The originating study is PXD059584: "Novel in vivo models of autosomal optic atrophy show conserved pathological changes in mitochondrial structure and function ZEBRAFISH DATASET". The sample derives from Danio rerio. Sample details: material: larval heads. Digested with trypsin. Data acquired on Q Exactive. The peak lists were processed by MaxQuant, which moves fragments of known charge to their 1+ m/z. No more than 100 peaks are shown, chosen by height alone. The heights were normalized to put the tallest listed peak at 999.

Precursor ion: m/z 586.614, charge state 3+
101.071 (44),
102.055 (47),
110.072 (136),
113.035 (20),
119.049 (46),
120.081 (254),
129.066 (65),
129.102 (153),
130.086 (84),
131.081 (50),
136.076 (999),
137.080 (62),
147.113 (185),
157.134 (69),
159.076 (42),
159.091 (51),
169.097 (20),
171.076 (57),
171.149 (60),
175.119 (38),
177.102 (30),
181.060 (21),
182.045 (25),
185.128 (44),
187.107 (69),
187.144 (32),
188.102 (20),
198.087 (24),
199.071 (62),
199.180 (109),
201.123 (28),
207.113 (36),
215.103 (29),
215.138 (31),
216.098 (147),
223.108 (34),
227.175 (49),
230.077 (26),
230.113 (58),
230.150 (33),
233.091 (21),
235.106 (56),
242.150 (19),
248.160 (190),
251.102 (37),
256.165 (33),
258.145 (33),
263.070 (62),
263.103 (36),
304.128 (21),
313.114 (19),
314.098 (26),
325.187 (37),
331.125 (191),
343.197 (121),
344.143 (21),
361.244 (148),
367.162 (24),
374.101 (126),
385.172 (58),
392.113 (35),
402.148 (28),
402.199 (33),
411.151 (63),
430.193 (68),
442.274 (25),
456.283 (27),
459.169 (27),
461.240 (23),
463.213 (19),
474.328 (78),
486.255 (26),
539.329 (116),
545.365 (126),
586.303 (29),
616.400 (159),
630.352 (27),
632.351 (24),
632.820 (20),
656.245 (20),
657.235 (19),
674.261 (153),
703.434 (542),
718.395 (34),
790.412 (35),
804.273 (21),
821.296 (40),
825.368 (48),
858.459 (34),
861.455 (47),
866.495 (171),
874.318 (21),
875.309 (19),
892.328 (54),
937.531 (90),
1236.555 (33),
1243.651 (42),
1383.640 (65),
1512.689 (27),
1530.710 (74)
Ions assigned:
- immonium Y, 136.076
- y7, 703.434
- b3, 331.125
- y2, 248.160
- y1, 147.113
- y8, 866.495
- y6, 616.400
- y1-H2O, 129.102
- b6, 674.261
- y3, 361.244
- b2, 216.098
- y5, 545.365
- internal-EDM(ox)-H2O, 374.101
- internal-SAAL, 343.197
- internal-LL-CO, 199.180
- y9, 937.531
- y1-NH3, 130.086
- y4, 474.328
- internal-AL-CO, 157.134
- internal-DV-CO, 187.107
- b4, 430.193
- internal-DM(ox), 263.070
- immonium Y M+1, 137.080
- b2-NH3, 199.071
- internal-SAA, 230.113
- internal-AY, 235.106
- b8, 892.328
- internal-SA-CO, 131.081
- internal-LL, 227.175
- immonium E, 102.055
- internal-AL, 185.128
- internal-SA, 159.076
- b7, 821.296
- internal-YS, 251.102
- internal-AY-CO, 207.113
- internal-EDM(ox), 392.113
- internal-YS-CO, 223.108
- internal-AAL, 256.165
- a4, 402.199
- y2-H2O, 230.150
- internal-LT-CO, 187.144
- internal-LT, 215.138
- internal-DV, 215.103
- internal-DVED, 459.169
- internal-ND, 230.077
- b3-NH3, 314.098
- b2-H2O, 198.087
- b7-NH3, 804.273
- b8-H2O, 874.318
- internal-YS-H2O, 233.091
- internal-DVE, 344.143
- a2, 188.102
- b6-H2O, 656.245
- b3-H2O, 313.114
- b6-NH3, 657.235
- b8-NH3, 875.309
Proposed sequence: TNDVEDM(ox)AYSAALLTK
How sure: 99%
Modified residues: oxidation on M7; Molecular formula: C74H120N18O29S; Monoisotopic mass: 1756.8189 Da; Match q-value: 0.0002; Source protein: Apolipoprotein Bb, tandem duplicate 1 isoform X1 (apobb.1, A0A8M2B7H0); Protein positions: 759-774; Measured neutral mass: 1756.820 Da; Order not shown by the fragments: T1-N2, E5-D6